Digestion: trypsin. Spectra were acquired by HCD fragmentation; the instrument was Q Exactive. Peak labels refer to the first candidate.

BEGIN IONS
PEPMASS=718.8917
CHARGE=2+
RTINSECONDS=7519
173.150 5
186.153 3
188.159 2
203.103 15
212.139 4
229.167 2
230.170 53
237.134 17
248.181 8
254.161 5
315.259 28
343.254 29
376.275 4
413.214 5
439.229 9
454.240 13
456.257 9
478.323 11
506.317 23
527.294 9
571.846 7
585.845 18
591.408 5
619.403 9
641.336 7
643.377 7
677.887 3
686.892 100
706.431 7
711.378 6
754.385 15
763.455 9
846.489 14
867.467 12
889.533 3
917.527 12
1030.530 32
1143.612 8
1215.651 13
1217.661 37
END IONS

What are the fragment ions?
y2 +PS 203.103
y4 +PR 456.257
y5 +A 527.294
b1 +(tmt)-I 343.254
b2 +Y 506.317
b3 +I 619.403
b4 +S 706.431
b5 +G 763.455
y4-NH3 439.229
y8-CH4SO 754.385
y9-CH4SO 867.467
y10-CH4SO 1030.530
b6-CH4SO 846.489
b7-CH4SO 917.527
b9-NH3 1217.661
a1 315.259
a2 478.323
a3 591.408
prec-CH4SO²⁺ 686.892
tag ion 230.170

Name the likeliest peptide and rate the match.
(tmt)-IYISGM(ox)APRPS
Confidence: 99%